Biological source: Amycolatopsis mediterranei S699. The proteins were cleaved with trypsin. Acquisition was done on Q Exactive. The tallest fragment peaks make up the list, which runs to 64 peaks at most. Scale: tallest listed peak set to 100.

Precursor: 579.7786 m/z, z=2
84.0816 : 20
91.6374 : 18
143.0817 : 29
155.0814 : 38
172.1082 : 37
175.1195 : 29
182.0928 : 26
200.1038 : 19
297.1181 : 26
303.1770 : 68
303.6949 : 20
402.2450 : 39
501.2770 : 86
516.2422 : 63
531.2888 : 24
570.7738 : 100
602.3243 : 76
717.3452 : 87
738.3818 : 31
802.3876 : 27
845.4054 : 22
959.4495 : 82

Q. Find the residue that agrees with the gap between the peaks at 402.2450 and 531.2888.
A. They sit 129.0438 apart, and that matches glutamate (E) (residue mass 129.0426).

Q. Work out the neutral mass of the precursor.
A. It comes to 1157.543 Da, via (m/z − 1.00728) × 2.

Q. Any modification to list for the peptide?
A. No, none.

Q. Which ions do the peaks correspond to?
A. 175.12 (y1); 303.18 (y3); 402.25 (y4); 531.29 (y5); 602.32 (y6); 717.35 (y7); 845.41 (y8); 959.45 (y9); 200.10 (b2); 182.09 (b2-H2O); 297.12 (b3-NH3); 172.11 (a2); 570.77 (p-H2O++)

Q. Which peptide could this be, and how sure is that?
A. QANQDAEVGAR (confident)

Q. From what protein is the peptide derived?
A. XRE family transcriptional regulator (RAM_00095, A0A9R0U489), residues 116 to 126.

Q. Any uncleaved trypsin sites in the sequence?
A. The peptide contains none.

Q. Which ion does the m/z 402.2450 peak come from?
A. m/z 402.2450 is assigned as y4, that is, the last 4 residues (VGAR), charge 1+.